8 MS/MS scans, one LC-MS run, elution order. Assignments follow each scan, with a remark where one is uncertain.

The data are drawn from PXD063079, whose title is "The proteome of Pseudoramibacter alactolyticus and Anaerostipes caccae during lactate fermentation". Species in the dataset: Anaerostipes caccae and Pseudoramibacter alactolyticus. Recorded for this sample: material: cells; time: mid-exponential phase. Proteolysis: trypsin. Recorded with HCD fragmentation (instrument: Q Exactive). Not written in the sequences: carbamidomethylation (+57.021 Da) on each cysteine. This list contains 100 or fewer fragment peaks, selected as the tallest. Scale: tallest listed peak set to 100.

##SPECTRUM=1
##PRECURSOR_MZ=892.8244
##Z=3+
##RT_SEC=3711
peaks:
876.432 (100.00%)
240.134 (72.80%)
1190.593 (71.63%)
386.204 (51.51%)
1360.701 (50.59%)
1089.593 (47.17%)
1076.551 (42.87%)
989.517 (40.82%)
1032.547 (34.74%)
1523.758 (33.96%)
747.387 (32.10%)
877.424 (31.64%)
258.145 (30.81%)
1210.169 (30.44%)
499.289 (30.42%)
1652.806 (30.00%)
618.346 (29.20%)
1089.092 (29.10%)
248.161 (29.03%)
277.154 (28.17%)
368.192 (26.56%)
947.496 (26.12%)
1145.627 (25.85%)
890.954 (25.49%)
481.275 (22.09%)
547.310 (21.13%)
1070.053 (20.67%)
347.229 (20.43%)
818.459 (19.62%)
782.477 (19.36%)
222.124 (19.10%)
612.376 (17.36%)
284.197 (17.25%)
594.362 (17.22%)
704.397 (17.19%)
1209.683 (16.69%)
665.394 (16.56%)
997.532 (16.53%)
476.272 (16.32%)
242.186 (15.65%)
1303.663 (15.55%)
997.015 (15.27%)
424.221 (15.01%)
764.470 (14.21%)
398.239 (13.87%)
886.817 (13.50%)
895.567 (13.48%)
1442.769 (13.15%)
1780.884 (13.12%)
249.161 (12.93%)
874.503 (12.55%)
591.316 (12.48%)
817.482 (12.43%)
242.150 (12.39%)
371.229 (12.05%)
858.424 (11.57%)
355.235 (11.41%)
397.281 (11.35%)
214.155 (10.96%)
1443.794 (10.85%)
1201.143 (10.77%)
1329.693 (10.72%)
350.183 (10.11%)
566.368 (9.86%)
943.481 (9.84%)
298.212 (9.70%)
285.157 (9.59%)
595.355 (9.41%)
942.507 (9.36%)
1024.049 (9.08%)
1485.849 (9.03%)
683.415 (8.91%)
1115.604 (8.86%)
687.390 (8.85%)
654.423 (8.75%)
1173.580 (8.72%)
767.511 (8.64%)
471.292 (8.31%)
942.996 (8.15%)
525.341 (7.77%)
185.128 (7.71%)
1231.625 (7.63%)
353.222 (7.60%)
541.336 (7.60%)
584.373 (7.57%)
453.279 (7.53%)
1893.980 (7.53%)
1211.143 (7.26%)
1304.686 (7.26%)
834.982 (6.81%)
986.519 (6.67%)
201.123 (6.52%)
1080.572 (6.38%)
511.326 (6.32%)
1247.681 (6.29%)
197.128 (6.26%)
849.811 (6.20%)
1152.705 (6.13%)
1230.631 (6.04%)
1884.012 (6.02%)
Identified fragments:
m/z 248.161: y2
m/z 347.229: y3
m/z 476.272: y4
m/z 547.310: y5
m/z 618.346: y6
m/z 747.387: y7
m/z 876.432: y8
m/z 989.517: y9
m/z 1076.551: y10
m/z 1190.593: y11
m/z 1303.663: y12
m/z 1360.701: y13
m/z 1523.758: y14
m/z 1652.806: y15
m/z 1780.884: y16
m/z 890.954: y16++
m/z 1893.980: y17
m/z 947.496: y17++
m/z 1032.547: y19++
m/z 1089.092: y20++
m/z 1145.627: y21++
m/z 258.145: b2
m/z 386.204: b3
m/z 499.289: b4
m/z 612.376: b5
m/z 683.415: b6
m/z 782.477: b7
m/z 895.567: b8
m/z 1152.705: b10
m/z 858.424: y8-H2O
m/z 1080.572: y20-NH3++
m/z 1201.143: y22-NH3++
m/z 240.134: b2-H2O
m/z 368.192: b3-H2O
m/z 481.275: b4-H2O
m/z 594.362: b5-H2O
m/z 665.394: b6-H2O
m/z 764.470: b7-H2O
m/z 471.292: a4
m/z 886.817: parent-NH3+++
m/z 185.128: int. LA
m/z 201.123: int. SI
m/z 214.155: int. QI-CO
m/z 242.150: int. QI
m/z 242.186: int. LK
m/z 284.197: int. LAV
m/z 285.157: int. GIN
m/z 298.212: int. ILA
m/z 355.235: int. QIL
m/z 371.229: int. LKE
m/z 397.281: int. ILAV
m/z 1089.593: y20++ isotope
Peptide call: EKQILAVLKEYGINSIEEAAEVTK selected as M+1 0.99
Modifications: none
Backbone bonds with an ion: 21 of 23
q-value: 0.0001

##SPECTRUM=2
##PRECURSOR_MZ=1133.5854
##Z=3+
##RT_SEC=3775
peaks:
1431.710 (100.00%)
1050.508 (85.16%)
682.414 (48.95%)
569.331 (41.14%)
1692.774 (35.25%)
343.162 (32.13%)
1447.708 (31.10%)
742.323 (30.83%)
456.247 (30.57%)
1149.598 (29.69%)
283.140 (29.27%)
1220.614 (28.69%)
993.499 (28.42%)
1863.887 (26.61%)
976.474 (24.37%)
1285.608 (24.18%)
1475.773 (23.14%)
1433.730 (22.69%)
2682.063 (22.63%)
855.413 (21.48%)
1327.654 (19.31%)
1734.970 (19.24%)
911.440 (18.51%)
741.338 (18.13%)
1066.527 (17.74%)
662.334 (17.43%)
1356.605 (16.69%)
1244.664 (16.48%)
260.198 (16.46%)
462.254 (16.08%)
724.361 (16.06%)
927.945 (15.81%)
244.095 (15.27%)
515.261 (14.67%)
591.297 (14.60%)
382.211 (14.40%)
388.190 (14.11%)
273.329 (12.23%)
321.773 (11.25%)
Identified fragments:
m/z 260.198: y2
m/z 462.254: y4
m/z 591.297: y5
m/z 662.334: y6
m/z 993.499: y9
m/z 1050.508: y10
m/z 1149.598: y11
m/z 1220.614: y12
m/z 1431.710: y14
m/z 1692.774: y17
m/z 569.331: b5
m/z 682.414: b6
m/z 976.474: y9-NH3
m/z 244.095: int. DQ
m/z 283.140: int. PNA
m/z 343.162: int. VDQ
m/z 382.211: int. IPNG
m/z 456.247: int. IVDQ
m/z 515.261: int. CLQL
Peptide call: LIVDQIPNGACLQLGIGGM(ox)PNAVGSMIAESDLK selected as M+1 0.65 / LIVDQIPNGACLQLGIGGMP(ox)NAVGSMIAESDLK selected as M+1 0.10 / LIVDQIPN(deam)GACLQLGIGGM(ox)PNAVGSMIAESDLK 0.10

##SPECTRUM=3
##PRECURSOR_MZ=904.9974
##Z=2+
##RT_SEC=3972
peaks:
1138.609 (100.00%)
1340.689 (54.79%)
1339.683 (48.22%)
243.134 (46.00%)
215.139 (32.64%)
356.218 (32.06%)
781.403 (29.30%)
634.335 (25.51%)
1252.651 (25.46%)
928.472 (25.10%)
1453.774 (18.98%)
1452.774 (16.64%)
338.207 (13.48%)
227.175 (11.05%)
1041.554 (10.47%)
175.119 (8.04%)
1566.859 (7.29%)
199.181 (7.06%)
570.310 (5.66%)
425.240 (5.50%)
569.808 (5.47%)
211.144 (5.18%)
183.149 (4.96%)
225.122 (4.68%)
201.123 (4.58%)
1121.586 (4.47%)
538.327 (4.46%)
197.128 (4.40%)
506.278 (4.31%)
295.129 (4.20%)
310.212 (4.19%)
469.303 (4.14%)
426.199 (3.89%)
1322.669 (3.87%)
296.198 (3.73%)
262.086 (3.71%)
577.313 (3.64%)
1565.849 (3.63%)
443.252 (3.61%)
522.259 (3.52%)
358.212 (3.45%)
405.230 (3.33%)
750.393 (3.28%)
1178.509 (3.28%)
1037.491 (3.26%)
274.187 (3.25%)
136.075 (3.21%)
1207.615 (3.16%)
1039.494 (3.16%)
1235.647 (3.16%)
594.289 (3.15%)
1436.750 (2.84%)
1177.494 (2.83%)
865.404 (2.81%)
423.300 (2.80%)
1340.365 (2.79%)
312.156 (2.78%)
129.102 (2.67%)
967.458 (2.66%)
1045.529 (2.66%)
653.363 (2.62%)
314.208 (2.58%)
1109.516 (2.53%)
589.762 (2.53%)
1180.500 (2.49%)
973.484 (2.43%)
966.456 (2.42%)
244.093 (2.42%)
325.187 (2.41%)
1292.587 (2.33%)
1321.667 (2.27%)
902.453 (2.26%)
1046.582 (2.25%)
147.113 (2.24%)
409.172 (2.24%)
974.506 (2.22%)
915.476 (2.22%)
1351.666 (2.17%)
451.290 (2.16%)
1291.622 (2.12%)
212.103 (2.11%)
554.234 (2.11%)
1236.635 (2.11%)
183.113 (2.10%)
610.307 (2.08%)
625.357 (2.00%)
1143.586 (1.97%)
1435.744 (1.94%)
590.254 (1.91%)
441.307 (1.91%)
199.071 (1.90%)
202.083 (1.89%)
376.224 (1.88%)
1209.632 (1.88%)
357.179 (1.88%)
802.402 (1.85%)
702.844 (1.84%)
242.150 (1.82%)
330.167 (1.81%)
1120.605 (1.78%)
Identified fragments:
m/z 175.119: y1
m/z 274.187: y2
m/z 405.230: y3
m/z 506.278: y4
m/z 577.313: y5
m/z 634.335: y6
m/z 781.403: y7
m/z 928.472: y8
m/z 1041.554: y9
m/z 1138.609: y10
m/z 569.808: y10++
m/z 1252.651: y11
m/z 1339.683: y12
m/z 1452.774: y13
m/z 1565.849: y14
m/z 243.134: b2
m/z 356.218: b3
m/z 469.303: b4
m/z 1120.605: y10-H2O
m/z 1121.586: y10-NH3
m/z 1321.667: y12-H2O
m/z 1322.669: y12-NH3
m/z 1435.744: y13-NH3
m/z 225.122: b2-H2O
m/z 338.207: b3-H2O
m/z 451.290: b4-H2O
m/z 538.327: b5-H2O
m/z 215.139: a2
m/z 441.307: a4
m/z 183.113: int. LS-H2O
m/z 183.149: int. PL-CO
m/z 199.181: int. IL-CO
m/z 201.123: int. LS
m/z 202.083: int. SN
m/z 211.144: int. PL
m/z 212.103: int. NP
m/z 227.175: int. IL
m/z 296.198: int. LLS-H2O
m/z 314.208: int. LLS
m/z 325.187: int. NPL
m/z 358.212: int. PLF
m/z 570.310: y10++ isotope
m/z 1340.689: y12 isotope
m/z 1436.750: y13-NH3 isotope
m/z 1453.774: y13 isotope
m/z 1566.859: y14 isotope
Peptide call: EILLSNPLFFGATMVR selected as M+1 0.99
Modifications: none
Backbone bonds with an ion: 14 of 15
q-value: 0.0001

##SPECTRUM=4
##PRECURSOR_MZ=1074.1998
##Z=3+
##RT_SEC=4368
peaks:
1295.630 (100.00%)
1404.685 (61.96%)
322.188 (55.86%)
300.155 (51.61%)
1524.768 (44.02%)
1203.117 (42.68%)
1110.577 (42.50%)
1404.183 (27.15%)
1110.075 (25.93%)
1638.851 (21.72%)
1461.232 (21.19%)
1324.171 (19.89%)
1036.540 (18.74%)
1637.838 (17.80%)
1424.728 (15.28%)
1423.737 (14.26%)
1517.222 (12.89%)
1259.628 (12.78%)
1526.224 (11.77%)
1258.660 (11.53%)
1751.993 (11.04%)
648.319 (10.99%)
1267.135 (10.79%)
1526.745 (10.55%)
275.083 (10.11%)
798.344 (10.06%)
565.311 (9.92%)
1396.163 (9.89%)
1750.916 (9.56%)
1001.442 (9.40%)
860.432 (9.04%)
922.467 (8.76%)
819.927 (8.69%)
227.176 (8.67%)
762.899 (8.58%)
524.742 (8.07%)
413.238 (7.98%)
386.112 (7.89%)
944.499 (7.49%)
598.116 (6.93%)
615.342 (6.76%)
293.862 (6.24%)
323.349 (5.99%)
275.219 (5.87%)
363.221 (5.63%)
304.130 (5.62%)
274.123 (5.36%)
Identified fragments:
m/z 322.188: y2
m/z 565.311: y4
m/z 922.467: y7
m/z 1295.630: y10
m/z 648.319: y10++
m/z 1423.737: y11
m/z 1524.768: y12
m/z 762.899: y12++
m/z 1637.838: y13
m/z 1750.916: y14
m/z 1036.540: y17++
m/z 1110.075: y18++
m/z 1203.117: y19++
m/z 1267.135: y20++
m/z 1324.171: y21++
m/z 1404.183: y22++
m/z 300.155: b3
m/z 413.238: b4
m/z 1001.442: b8
m/z 798.344: b7-NH3
m/z 227.176: int. LI
m/z 274.123: int. IC
m/z 275.083: int. CN
m/z 1110.577: y18++ isotope
m/z 1404.685: y22++ isotope
m/z 1638.851: y13 isotope
Peptide call: GIEICNQWFSSFLITKPFEEVEKDFR selected as M+1 0.98
Modifications: only the fixed ones
Backbone bonds with an ion: 15 of 25
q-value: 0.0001

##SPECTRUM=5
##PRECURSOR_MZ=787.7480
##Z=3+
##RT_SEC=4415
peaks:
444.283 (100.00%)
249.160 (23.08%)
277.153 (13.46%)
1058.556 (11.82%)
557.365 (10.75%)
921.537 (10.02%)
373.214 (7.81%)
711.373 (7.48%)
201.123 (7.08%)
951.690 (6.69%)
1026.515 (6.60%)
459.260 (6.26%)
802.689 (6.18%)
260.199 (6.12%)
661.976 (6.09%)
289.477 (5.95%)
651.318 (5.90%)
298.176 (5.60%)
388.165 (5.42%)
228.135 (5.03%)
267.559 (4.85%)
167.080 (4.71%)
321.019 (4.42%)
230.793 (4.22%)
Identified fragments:
m/z 260.199: y2
m/z 444.283: y4
m/z 557.365: y5
m/z 1058.556: y9
m/z 277.153: b2
m/z 711.373: b6
m/z 1026.515: b9
m/z 249.160: a2
m/z 201.123: int. SL
m/z 228.135: int. LN
m/z 298.176: int. IPS
m/z 388.165: int. LNC
Peptide call: YLYASLISDYLNCNLIPSIK selected as M+1 0.90
Modifications: only the fixed ones
Backbone bonds with an ion: 7 of 19
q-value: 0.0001

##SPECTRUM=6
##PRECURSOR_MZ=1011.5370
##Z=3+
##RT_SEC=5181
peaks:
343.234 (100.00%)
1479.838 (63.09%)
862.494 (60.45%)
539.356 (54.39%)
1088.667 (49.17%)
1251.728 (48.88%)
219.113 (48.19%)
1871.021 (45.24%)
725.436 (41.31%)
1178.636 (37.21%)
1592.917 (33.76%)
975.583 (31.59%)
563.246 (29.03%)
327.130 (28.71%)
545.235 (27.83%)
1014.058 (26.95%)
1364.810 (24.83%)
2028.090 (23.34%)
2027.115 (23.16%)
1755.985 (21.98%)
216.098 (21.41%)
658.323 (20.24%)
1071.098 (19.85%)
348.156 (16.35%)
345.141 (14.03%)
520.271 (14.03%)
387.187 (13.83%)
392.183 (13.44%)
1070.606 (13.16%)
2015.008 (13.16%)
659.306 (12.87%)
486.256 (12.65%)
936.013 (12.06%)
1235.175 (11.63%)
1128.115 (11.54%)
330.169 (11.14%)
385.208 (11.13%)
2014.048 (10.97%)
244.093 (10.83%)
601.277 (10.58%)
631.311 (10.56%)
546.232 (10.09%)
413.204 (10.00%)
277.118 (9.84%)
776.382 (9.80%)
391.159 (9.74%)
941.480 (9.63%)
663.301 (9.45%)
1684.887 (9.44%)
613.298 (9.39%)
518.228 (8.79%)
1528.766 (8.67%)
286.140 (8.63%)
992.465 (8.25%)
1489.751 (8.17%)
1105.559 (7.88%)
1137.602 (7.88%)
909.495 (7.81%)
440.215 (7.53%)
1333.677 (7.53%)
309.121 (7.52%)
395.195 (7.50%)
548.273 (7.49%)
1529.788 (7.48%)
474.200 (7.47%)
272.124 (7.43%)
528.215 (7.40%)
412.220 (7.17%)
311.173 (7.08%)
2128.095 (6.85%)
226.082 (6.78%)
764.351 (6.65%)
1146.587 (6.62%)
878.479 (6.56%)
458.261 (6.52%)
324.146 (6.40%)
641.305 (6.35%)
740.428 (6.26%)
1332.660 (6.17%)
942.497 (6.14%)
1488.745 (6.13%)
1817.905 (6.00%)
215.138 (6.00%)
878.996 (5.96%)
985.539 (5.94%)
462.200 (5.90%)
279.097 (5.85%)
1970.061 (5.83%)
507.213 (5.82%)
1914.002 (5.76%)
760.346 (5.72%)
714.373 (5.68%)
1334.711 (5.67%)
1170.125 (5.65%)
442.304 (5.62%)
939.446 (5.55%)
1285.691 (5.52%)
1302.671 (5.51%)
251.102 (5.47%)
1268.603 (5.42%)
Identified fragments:
m/z 343.234: y3
m/z 442.304: y4
m/z 539.356: y5
m/z 725.436: y6
m/z 862.494: y7
m/z 975.583: y8
m/z 1088.667: y9
m/z 1251.728: y10
m/z 1364.810: y11
m/z 1479.838: y12
m/z 740.428: y12++
m/z 1592.917: y13
m/z 1755.985: y14
m/z 1871.021: y15
m/z 936.013: y15++
m/z 1970.061: y16
m/z 985.539: y16++
m/z 2027.115: y17
m/z 1014.058: y17++
m/z 1070.606: y18++
m/z 1128.115: y19++
m/z 1178.636: y20++
m/z 1235.175: y21++
m/z 1285.691: y22++
m/z 219.113: b2
m/z 348.156: b3
m/z 462.200: b4
m/z 563.246: b5
m/z 1170.125: y20-NH3++
m/z 545.235: b5-H2O
m/z 658.323: b6-H2O
m/z 659.306: b6-NH3
m/z 760.346: b7-NH3
m/z 215.138: int. TI
m/z 216.098: int. NT
m/z 226.082: int. EN-H2O
m/z 244.093: int. EN
m/z 251.102: int. DY-CO
m/z 272.124: int. GVD
m/z 277.118: int. FE
m/z 279.097: int. DY
m/z 286.140: int. DLG
m/z 324.146: int. HW
m/z 327.130: int. ENT-H2O
m/z 330.169: int. ITD
m/z 345.141: int. ENT
m/z 385.208: int. DLGV
m/z 387.187: int. TDLG
m/z 391.159: int. FEN
m/z 392.183: int. DYL
m/z 507.213: int. DYLD
m/z 520.271: int. HWPV
Peptide call: AFENTITDLGVDYLDLYLIHWPVPVK selected as M+1 0.99
Modifications: none
Backbone bonds with an ion: 22 of 25
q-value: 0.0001

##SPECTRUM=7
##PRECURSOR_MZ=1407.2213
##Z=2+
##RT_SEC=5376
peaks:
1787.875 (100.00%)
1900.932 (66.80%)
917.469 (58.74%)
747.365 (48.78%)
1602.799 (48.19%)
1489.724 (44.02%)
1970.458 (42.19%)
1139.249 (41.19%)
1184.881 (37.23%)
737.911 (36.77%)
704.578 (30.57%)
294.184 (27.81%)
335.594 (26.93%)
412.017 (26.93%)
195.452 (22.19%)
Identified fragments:
m/z 747.365: y6
m/z 917.469: y8
m/z 1787.875: y16
m/z 1900.932: y17
Peptide call: ALN(deam)ALNSQVLGEIDEVLDAVDLENTR selected as M+1 0.25 / ALNALN(deam)SQVLGEIDEVLDAVDLENTR selected as M+1 0.20 / ALNALNSQVLGEIDEVLDAVDLENTR selected as M+2 0.05

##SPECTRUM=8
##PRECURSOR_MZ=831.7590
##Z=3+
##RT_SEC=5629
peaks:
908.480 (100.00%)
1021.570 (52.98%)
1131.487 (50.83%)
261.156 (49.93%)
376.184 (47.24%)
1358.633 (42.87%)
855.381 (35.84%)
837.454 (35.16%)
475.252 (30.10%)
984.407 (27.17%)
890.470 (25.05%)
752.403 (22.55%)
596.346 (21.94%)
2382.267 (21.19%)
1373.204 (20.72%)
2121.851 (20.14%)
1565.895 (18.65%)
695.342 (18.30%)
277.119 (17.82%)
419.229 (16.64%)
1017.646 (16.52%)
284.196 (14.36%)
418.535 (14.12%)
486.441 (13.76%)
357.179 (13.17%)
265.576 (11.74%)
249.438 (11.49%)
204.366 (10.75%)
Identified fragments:
m/z 261.156: y2
m/z 376.184: y3
m/z 475.252: y4
m/z 695.342: y6
m/z 855.381: y7
m/z 984.407: y8
m/z 1131.487: y9
m/z 837.454: b9
m/z 908.480: b10
m/z 1021.570: b11
m/z 890.470: b10-H2O
m/z 277.119: int. FE
m/z 284.196: int. VAL
Peptide call: GVGPQDVALAIIGAVFECGYVN(deam)NK selected as M+1 0.70